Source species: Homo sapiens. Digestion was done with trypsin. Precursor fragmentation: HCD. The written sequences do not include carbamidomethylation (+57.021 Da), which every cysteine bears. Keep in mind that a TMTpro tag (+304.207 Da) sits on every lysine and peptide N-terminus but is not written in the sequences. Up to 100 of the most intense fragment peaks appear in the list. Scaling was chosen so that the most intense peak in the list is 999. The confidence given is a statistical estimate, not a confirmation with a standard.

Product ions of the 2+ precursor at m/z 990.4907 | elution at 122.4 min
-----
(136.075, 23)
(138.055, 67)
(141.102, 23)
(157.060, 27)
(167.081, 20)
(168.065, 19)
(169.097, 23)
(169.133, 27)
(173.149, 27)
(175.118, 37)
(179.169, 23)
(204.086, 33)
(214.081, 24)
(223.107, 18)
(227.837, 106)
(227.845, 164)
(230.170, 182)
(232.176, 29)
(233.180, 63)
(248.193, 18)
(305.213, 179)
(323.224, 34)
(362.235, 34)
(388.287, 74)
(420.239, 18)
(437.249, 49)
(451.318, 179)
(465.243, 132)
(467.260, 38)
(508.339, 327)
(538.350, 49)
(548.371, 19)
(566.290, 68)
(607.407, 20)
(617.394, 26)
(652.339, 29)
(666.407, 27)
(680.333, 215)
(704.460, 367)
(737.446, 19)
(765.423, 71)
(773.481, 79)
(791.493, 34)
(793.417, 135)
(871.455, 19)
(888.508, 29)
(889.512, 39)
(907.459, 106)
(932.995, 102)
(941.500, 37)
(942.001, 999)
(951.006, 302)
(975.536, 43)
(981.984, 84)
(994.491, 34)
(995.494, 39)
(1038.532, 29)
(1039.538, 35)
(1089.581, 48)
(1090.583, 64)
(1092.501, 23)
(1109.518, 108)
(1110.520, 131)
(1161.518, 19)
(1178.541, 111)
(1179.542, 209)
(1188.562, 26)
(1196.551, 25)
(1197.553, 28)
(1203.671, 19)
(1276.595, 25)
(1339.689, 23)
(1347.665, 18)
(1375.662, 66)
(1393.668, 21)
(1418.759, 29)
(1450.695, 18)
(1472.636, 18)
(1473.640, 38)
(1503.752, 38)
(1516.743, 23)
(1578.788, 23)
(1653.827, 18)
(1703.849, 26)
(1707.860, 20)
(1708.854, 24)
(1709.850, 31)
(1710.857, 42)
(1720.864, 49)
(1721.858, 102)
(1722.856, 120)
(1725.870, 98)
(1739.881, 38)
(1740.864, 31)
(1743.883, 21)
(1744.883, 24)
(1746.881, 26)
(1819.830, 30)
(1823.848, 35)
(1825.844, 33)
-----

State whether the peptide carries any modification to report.
Yes, report phosphorylation on S8.

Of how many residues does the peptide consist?
12 amino acid residues.

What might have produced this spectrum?
  CTNINSDS[Phospho]PVGK 0.99

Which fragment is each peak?
tag ion (305.213), a1 (437.249), y1 (451.318), b1 (465.243), y2 (508.339), b2 (566.290), y3 (607.407), a3 (652.339), b3 (680.333), y4 (704.460), a4 (765.423), y5-H3PO4 (773.481), b4 (793.417), y5 (871.455), y6-H3PO4 (888.508), b5 (907.459), prec-H3PO4^2 (941.500), y7-H3PO4 (975.536), b6 (994.491), b6 isotope (995.494), y8-H3PO4 (1089.581), y8-H3PO4 isotope (1090.583), b7-NH3 (1092.501), b7 (1109.518), b7 isotope (1110.520), b8-H3PO4 (1178.541), b10 (1472.636)

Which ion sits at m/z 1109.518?
m/z 1109.518 = b7; the first 7 residues (CTNINSD), charge 1+.